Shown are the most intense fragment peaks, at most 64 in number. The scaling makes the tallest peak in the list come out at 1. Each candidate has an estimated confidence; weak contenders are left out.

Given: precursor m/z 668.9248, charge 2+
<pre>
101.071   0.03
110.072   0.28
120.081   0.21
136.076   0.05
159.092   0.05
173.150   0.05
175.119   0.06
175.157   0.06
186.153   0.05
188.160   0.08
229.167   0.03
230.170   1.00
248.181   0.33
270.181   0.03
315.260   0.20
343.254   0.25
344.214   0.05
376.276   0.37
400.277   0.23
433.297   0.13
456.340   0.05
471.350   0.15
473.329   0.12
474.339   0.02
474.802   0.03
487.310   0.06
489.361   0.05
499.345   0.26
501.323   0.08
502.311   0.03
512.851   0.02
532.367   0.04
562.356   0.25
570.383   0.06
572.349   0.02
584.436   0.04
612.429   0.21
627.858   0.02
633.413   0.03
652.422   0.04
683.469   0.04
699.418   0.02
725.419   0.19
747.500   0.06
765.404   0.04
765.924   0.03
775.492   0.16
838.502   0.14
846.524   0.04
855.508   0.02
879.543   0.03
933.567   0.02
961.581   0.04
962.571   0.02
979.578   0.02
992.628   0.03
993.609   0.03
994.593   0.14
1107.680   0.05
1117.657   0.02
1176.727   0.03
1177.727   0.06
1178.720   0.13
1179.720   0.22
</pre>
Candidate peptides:
#1 (tmt)-LGVLYWK(tmt) (0.99)
Modified residues: a TMT 6/10/11-plex tag on the N-terminus and a TMT 6/10/11-plex tag on K7
Elemental formula: C61[13C]8H107N11[15N]2O13
Monoisotopic mass: 1335.8320 Da
Explained intensity: 57%
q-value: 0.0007
Protein: Acireductone dioxygenase (ADI1, Q9BV57)
Location: 34-40
Protein's organism: Homo sapiens
Neutral mass: 1335.835 Da
Peak labels: imm. Y at 136.076, imm. W at 159.092, tag ion at 230.170, internal GVL at 270.181, a1 at 315.260, b1 at 343.254, y1 at 376.276, b2 at 400.277, a3 at 471.350, b3 at 499.345, y2 at 562.356, a4 at 584.436, b4 at 612.429, y3 at 725.419, a5 at 747.500, b5 at 775.492, y4 at 838.502, b6 at 961.581, y6 at 994.593
Looks chimeric with: (tmt)-LLNLYIK(tmt) (2+), giving b2 at 456.340, y2 at 489.361, b3 at 570.383, y3 at 652.422, b4 at 683.469, b5 at 846.524

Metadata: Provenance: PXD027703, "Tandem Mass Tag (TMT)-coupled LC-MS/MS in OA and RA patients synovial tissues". Source species: Homo sapiens. Recorded for this sample: run type: fraction series; material: synovial tissue; mixed groups: rheumatoid arthritis pools and osteoarthritis pools; extract: high pH reversed-phase peptide fraction. Proteins were proteolysed with trypsin. Fragmentation was carried out by HCD, with Q Exactive as the instrument.